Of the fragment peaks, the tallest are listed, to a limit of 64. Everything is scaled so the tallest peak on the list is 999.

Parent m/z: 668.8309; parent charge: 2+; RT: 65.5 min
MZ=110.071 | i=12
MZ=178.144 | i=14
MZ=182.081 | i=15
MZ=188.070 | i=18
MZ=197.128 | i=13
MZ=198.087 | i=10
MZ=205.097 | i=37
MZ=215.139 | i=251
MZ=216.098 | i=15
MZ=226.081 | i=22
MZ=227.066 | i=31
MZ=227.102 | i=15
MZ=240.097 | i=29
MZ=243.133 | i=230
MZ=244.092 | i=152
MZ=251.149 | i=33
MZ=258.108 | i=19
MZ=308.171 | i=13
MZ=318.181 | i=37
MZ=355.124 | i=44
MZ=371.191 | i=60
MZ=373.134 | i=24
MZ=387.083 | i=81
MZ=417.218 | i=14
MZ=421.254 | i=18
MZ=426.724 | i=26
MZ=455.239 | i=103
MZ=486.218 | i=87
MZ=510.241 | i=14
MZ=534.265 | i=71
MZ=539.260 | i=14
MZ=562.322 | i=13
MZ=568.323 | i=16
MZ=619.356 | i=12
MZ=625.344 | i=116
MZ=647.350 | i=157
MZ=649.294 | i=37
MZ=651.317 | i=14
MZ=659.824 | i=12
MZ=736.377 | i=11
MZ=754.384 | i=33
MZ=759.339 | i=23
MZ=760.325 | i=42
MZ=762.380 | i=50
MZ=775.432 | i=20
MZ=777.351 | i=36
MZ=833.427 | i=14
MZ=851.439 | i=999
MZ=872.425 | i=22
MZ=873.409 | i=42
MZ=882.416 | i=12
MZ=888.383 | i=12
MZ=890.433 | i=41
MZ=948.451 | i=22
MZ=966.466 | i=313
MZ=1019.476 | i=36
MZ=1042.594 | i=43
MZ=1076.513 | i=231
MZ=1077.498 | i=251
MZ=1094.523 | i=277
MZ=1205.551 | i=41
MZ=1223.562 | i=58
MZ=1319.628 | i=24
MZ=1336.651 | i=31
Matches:
1. LEQDPEGLHLW [0.99]
Modifications: none
Molecular formula: C61H89N15O19
Error: +1.0 ppm
Residues the ladder does not order: none
Ions assigned: 110.071: immonium H | 205.097: y1 | 215.139: a2 | 216.098: int(QD-CO) | 227.102: int(PE) | 240.097: int(EQ-H2O) | 243.133: b2 | 244.092: int(QD) | 251.149: int(LH) | 258.108: int(EQ) | 308.171: int(GLH) | 318.181: y2 | 355.124: int(EQD-H2O) | 371.191: b3 | 373.134: int(EQD) | 417.218: y7-H2O 2+ | 421.254: int(GLHL) | 455.239: y3 | 486.218: b4 | 510.241: b9 2+ | 534.265: int(PEGLH) | 568.323: y4 | 625.344: y5 | 647.350: int(PEGLHL) | 659.824: prec-H2O 2+ | 736.377: y6-H2O | 754.384: y6 | 833.427: y7-H2O | 851.439: y7 | 882.416: b8 | 948.451: y8-H2O | 966.466: y8 | 1019.476: b9 | 1076.513: y9-H2O | 1077.498: y9-NH3 | 1094.523: y9 | 1205.551: y10-H2O | 1223.562: y10 | 1336.651: prec

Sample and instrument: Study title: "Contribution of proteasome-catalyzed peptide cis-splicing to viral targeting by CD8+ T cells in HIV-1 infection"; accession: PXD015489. The sample derives from Homo sapiens. Sample conditions: strain: C8166; material: T cell line cells; treatment: HIV-1 IIIB infection; extract: HLA class I-bound peptides (W6/32 immunoprecipitation). Digestion: none; peptides measured without protease treatment. Instrument | Orbitrap Fusion Lumos.